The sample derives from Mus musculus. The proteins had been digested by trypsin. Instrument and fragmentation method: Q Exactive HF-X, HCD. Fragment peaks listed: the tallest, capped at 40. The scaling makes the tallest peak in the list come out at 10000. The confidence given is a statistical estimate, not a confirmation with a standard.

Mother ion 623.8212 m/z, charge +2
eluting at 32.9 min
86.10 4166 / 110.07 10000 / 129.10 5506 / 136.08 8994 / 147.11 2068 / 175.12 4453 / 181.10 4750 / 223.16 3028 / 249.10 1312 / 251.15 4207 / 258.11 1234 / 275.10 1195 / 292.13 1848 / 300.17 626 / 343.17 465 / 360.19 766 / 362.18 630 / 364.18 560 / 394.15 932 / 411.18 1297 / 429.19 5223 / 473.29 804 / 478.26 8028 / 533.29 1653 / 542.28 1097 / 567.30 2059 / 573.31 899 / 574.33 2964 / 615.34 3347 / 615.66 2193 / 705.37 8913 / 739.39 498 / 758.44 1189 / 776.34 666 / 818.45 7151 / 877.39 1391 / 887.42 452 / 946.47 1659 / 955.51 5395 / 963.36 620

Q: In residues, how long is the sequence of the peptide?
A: It has 10 residues.

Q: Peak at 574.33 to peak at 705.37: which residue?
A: They sit 131.04 apart, and that matches methionine (M) (residue mass 131.04).

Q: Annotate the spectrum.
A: y1 +R at 175.12, y4 +INA at 473.29, y5 +T at 574.33, y6 +M at 705.37, y7 +L at 818.45, y8 +H at 955.51, y8(2+) at 478.26, b2 +YQ at 292.13, b3 +H at 429.19, b4 +L at 542.28, y3-NH3 at 343.17, y9-H2O(2+) at 533.29, b2-NH3 at 275.10, b3-H2O at 411.18, int HL-CO at 223.16, int HL at 251.15, imm. L/I at 86.10, imm. H at 110.07, imm. Y at 136.08

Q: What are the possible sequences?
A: YQHLMTINAR
Match confidence: 99%
Not ruled out: none

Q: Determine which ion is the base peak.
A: The signal at m/z 110.07 corresponds to imm. H, namely the immonium ion of histidine.

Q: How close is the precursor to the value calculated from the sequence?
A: -0.8 ppm, based on a calculated m/z of 623.8217.

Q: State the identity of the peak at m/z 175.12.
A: The peak at m/z 175.12 is y1: the last residue (R), charge 1+.

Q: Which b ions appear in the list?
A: b2, b3 and b4.